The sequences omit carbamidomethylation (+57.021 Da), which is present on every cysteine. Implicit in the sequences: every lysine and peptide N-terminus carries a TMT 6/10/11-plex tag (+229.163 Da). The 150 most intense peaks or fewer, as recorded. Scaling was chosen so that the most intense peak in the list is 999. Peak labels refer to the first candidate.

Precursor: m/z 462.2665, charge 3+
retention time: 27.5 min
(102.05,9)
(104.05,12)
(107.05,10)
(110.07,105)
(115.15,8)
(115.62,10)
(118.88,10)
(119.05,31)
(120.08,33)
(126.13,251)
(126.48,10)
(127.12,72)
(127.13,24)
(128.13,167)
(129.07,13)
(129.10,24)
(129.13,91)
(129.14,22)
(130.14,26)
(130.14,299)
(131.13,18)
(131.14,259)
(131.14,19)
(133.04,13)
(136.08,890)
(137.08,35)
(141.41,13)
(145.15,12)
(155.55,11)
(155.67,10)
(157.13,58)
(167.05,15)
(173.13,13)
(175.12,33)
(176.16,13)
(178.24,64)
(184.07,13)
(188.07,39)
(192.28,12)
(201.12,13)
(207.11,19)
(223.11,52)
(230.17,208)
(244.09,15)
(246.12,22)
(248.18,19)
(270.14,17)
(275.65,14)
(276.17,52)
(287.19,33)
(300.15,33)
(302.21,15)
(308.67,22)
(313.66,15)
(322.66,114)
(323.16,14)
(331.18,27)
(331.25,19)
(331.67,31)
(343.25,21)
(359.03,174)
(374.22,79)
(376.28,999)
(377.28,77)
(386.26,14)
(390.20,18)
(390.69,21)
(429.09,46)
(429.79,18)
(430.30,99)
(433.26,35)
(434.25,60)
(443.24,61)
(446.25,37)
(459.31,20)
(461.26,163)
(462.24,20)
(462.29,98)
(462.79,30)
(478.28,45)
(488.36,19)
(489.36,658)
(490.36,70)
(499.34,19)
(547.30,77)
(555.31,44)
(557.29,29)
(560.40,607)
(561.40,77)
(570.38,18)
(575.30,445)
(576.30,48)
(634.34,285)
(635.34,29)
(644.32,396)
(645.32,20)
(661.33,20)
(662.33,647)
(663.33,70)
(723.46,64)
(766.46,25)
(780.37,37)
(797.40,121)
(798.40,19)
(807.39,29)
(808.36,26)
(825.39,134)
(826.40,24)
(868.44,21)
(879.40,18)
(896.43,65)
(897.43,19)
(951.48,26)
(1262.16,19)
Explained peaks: 126.13: reporter, 127.12: reporter, 127.13: reporter, 128.13: reporter, 129.13: reporter, 129.14: reporter, 130.14: reporter, 130.14: reporter, 131.13: reporter, 131.14: reporter, 131.14: reporter, 136.08: Y immonium, 137.08: Y immonium iso1, 230.17: whole tag, 287.19: b1+, 374.22: b2+, 376.28: y1+, 377.28: y1+ iso1, 433.26: a3+, 443.24: b3-H2O+, 489.36: y2+, 490.36: y2+ iso1, 547.30: a4+, 557.29: b4-H2O+, 560.40: y3+, 561.40: y3+ iso1, 575.30: b4+, 576.30: b4+ iso1, 634.34: a5+, 635.34: a5+ iso1, 644.32: b5-H2O+, 645.32: b5-H2O+ iso1, 662.33: b5+, 663.33: b5+ iso1, 723.46: y4+, 797.40: a6+, 798.40: a6+ iso1, 807.39: b6-H2O+, 808.36: b6-NH3+, 825.39: b6+, 826.40: b6+ iso1, 868.44: a7+, 879.40: b7-NH3+, 896.43: b7+, 897.43: b7+ iso1
Proposed sequence: GSSNSYAIK
Confidence: secure, 99%
Intensity explained: 78%
Bond coverage: 7 of 8
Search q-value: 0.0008
Measured neutral mass: 1383.778 Da

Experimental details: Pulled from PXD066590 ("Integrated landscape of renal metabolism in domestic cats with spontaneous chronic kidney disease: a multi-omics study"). Source species: Felis catus. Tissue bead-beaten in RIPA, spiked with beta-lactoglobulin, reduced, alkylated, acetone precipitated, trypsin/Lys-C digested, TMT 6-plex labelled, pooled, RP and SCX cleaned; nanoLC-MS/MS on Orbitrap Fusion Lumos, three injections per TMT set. Sample details: material: kidney medulla. Enzymatic digestion was performed using trypsin. The instrument in this experiment was Orbitrap Fusion Lumos.